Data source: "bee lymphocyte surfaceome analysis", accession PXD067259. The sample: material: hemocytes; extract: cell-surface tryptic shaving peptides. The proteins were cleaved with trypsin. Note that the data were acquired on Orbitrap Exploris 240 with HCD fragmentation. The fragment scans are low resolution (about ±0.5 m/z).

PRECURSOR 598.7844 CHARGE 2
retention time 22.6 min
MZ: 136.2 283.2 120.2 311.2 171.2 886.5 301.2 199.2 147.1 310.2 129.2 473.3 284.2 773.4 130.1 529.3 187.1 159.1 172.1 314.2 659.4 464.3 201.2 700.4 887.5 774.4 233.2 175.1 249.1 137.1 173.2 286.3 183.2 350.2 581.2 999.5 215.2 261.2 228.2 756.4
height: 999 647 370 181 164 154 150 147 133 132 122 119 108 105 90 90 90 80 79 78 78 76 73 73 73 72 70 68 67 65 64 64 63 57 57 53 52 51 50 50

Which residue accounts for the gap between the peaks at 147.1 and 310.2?
The residue mass of tyrosine (Y) is 163.1, which matches the gap of 163.1.

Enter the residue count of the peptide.
9 amino acid residues.

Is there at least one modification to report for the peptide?
No, none to report.

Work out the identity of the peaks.
147.1 = y1 +K, 310.2 = y2 +Y, 473.3 = y3 +Y, 659.4 = y5 +GE, 773.4 = y6 +N, 886.5 = y7 +I, 311.2 = b2 +YF, 887.5 = b7, 129.2 = y1-H2O, 756.4 = y6-NH3, 283.2 = a2, 120.2 = imm. F

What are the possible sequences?
* YFINGEYYK 99%

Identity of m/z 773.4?
m/z 773.4 = y6; the last 6 residues (NGEYYK), charge 1+.

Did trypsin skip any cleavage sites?
No site was missed.

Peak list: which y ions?
y1, y2, y3, y5, y6 and y7.